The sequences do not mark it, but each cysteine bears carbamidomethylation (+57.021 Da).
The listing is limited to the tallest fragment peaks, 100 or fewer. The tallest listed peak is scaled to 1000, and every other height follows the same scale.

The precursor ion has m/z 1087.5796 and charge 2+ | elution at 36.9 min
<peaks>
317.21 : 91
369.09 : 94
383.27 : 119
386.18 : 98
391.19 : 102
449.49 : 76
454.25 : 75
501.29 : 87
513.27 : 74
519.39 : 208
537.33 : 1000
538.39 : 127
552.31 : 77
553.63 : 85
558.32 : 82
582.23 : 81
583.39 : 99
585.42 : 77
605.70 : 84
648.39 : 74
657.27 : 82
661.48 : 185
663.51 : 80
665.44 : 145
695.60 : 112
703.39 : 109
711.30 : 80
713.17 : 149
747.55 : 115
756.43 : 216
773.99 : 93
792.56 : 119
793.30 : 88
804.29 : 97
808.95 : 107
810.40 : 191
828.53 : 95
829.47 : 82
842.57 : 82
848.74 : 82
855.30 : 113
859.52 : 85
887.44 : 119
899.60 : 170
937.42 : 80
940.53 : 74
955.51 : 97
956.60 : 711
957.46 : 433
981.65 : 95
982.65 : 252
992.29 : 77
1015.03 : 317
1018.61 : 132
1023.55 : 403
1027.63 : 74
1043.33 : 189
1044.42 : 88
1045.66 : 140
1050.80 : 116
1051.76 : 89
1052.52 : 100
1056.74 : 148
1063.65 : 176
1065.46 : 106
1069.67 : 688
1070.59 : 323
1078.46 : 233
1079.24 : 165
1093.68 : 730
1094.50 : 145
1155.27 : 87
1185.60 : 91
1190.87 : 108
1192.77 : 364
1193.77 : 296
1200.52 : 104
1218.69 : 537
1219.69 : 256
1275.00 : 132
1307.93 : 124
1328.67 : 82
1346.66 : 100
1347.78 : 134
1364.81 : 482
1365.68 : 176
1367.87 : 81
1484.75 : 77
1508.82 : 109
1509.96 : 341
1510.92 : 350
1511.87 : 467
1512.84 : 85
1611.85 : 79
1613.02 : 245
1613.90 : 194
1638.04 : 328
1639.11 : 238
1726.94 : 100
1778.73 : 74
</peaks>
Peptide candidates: {"YITALTFGN[+0.9840]VHGAYKPGHVK": "95%"}
Theoretical neutral mass: 2173.1320 Da | Error: +5.8 ppm | Precursor neutral mass: 2173.145 Da | Stretches of unproven order: Y1-A4, G8-N9, P16-G17, H18-K20
Peak identities:
383.27: y3+
449.49: b4+
519.39: y5-H2O+
537.33: y5+
538.39: y5+ M+1
648.39: y6-NH3+
663.51: b6+
665.44: y6+
792.56: b7-H2O+
810.40: b7+
828.53: y7+
899.60: y8+
940.53: y18-H2O++
956.60: y9+
957.46: y9+ M+1
982.65: b9+
1063.65: b10-H2O+
1093.68: y10+
1094.50: y10+ M+1
1192.77: y11+
1193.77: y11+ M+1
1218.69: b11+
1219.69: b11+ M+1
1328.67: b13-H2O+
1346.66: b13+
1347.78: y13-NH3+
1364.81: y13+
1365.68: y13+ M+1
1509.96: b14+
1510.92: b14+ M+1
1511.87: y14+
1512.84: y14+ M+1
1613.02: y15+
1613.90: y15+ M+1
1638.04: b15+
1639.11: b15+ M+1

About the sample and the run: This sample is of Cutibacterium granulosum DSM 20700 origin. Digest: trypsin. Spectra from Orbitrap Fusion Lumos, fragmentation method CID. Fragment masses are of low resolution, good to about 0.5 m/z.